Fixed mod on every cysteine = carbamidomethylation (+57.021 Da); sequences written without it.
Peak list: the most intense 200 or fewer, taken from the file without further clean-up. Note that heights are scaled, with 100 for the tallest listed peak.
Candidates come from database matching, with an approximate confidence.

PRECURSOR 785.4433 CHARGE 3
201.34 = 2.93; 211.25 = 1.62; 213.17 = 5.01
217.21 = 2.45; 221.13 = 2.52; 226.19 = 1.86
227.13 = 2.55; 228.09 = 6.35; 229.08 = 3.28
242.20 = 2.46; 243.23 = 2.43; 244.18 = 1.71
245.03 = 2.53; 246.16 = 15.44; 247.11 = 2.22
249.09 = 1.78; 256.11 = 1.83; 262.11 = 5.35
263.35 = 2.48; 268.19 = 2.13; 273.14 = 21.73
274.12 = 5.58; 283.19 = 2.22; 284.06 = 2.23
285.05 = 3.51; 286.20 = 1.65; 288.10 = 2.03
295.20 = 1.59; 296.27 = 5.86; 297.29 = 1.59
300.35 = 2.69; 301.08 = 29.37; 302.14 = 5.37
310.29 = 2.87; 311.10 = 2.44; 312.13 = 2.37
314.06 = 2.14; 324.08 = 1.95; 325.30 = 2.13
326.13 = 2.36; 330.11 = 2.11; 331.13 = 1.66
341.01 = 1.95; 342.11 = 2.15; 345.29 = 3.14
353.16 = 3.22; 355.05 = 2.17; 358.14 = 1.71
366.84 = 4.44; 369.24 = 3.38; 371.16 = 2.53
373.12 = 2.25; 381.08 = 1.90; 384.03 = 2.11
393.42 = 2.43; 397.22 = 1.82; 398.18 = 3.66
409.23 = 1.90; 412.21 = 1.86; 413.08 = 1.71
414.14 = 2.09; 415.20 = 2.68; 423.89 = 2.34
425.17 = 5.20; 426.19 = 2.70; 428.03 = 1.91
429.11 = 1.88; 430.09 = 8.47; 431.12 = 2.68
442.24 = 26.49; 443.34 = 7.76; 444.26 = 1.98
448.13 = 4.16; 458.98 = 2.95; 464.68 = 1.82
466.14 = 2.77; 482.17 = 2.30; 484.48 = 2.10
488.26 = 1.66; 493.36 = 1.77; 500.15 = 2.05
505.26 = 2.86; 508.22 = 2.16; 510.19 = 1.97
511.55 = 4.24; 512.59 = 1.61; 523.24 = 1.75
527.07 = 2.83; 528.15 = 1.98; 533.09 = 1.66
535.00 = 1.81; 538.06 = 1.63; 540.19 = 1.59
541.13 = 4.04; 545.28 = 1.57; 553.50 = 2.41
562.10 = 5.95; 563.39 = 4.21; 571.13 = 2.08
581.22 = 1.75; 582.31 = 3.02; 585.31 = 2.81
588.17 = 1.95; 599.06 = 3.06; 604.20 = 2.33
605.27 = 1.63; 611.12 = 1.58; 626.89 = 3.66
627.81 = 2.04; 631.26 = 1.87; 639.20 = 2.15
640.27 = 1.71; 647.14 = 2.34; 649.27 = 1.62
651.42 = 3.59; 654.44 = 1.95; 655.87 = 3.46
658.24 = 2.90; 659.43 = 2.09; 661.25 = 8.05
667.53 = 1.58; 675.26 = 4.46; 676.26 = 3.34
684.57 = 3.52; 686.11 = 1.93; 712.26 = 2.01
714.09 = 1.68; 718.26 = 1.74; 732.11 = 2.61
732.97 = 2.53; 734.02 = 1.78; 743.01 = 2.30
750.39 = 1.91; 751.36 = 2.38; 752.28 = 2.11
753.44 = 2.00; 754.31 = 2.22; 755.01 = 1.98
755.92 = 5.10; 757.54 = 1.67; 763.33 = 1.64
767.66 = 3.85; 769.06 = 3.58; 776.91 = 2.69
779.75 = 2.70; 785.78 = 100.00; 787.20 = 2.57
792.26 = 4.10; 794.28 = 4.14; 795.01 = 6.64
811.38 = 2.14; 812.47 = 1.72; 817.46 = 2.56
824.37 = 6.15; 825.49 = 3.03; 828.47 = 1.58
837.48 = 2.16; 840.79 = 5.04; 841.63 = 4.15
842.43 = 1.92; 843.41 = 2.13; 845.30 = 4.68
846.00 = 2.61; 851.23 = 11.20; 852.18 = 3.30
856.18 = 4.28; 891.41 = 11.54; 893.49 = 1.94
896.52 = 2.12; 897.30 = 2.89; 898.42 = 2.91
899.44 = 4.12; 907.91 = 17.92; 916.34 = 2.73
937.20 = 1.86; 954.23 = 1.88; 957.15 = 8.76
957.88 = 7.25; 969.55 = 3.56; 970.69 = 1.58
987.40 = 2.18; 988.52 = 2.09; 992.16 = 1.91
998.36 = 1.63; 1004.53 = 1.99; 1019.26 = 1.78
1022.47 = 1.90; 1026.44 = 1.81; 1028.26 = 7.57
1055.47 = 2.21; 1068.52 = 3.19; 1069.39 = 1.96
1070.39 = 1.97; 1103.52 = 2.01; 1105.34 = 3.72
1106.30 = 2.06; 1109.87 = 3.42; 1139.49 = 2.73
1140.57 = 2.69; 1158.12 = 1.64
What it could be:
* HYFNIGIAADTEK(but)GLLVPVVK (prob. 0.75)
* something unlisted (prob. 0.25)
Observed mass: 2353.308 Da
Peaks accounted for: y2 246.16, y3 345.29, y4 442.24, y6 654.44, y11^2 626.89, y12^2 684.57, b2 301.08, b3 448.13, b4 562.10, b5 675.26, b6^2 366.84, b7 845.30, b8 916.34, b9 987.40, b14^2 794.28, b15^2 851.23, b16^2 907.91, b17^2 957.15, y2-H2O 228.09, b3-H2O 430.09, a2 273.14, b3-H2O iso1 431.12, y4 iso1 443.34

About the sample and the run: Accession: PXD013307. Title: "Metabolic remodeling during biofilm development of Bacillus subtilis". Sample organism: Bacillus subtilis subsp. subtilis NCIB 3610 = ATCC 6051 = DSM 10. Conditions of this sample: strain: NCIB 3610; material: pellicle biofilm cells; time: 28 h. The enzyme used for digestion was trypsin. The method of fragmentation was HCD. Fragment masses are of low resolution, good to about 0.5 m/z.